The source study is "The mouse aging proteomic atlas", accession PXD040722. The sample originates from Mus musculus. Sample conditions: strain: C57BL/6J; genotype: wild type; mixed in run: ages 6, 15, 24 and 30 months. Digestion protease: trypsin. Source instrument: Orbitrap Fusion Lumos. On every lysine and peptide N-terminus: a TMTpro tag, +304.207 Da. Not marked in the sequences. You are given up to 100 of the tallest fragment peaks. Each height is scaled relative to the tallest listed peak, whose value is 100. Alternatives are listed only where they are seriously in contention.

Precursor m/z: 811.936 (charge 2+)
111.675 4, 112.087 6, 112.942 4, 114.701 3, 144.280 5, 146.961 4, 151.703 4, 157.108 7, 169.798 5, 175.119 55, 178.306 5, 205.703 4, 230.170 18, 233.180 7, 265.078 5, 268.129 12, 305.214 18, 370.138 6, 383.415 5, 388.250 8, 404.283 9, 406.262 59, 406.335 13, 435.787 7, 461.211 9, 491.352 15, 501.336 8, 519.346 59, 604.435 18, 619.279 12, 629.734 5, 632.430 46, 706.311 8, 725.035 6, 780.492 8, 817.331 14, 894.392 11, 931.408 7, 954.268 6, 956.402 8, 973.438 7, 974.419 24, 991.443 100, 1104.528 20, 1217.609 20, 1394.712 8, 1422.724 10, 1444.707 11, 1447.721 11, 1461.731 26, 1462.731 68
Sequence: TLLPSTSGTGNDR (prob. 99%)
PTMs: only the fixed ones
Matched intensity: 61%
Protein's organism: Mus musculus
Observed mass: 1621.857 Da
Fragment assignments: 175.12 -> y1, 461.21 -> y4, 619.28 -> y6, 706.31 -> y7, 894.39 -> y9, 991.44 -> y10, 1104.53 -> y11, 1217.61 -> y12, 406.26 -> b1, 519.35 -> b2, 632.43 -> b3, 157.11 -> y1-18, 973.44 -> y10-18, 974.42 -> y10-17, 501.34 -> b2-18, 491.35 -> a2, 604.44 -> a3, 112.09 -> imm(R-17), 305.21 -> intact tag